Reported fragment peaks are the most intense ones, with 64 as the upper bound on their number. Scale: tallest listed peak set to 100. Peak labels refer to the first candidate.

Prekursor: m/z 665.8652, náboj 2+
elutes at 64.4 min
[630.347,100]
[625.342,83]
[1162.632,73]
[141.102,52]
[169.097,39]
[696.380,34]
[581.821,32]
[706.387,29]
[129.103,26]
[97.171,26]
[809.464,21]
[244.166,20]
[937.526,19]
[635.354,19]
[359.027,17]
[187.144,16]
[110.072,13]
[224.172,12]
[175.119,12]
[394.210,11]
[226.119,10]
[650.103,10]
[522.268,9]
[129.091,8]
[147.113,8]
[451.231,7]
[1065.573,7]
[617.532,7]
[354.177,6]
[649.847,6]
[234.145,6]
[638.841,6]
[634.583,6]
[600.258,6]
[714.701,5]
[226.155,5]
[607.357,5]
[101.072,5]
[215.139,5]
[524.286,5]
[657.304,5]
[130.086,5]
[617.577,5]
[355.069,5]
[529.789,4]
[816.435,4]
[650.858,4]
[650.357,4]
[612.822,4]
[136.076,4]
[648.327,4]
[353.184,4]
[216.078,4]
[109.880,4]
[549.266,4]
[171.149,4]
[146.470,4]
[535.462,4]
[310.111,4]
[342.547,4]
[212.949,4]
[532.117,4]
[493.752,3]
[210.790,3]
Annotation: 175.119 = y1 | 625.342 = y5 | 696.380 = y6 | 809.464 = y7 | 937.526 = y8 | 1065.573 = y9 | 1162.632 = y10 | 581.821 = y10++ | 630.347 = y11++ | 169.097 = b2 | 394.210 = b4 | 522.268 = b5 | 635.354 = b6 | 706.387 = b7 | 141.102 = a2 | 607.357 = a6 | 226.119 = internal PQ | 354.177 = internal PQQ | 451.231 = internal PPQQ | 101.072 = immonium Q
Leading candidate: APPQQLAPPQQR 0.99
Modified residues: none
Elemental formula: C58H95N19O17
Calculated mass: 1329.7153 Da
Explained intensity: 65%
Residues whose order the peaks leave open: P8-Q11

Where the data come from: Species of origin: Drosophila melanogaster. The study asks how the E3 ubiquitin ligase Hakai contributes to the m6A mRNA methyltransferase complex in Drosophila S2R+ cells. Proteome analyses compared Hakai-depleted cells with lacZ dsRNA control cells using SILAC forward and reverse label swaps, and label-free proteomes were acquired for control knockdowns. Experimental condition: strain: S2R+; material: cells; genotype: control knockdown (lacZ dsRNA). Protease: trypsin. These are HCD spectra acquired on Q Exactive Plus.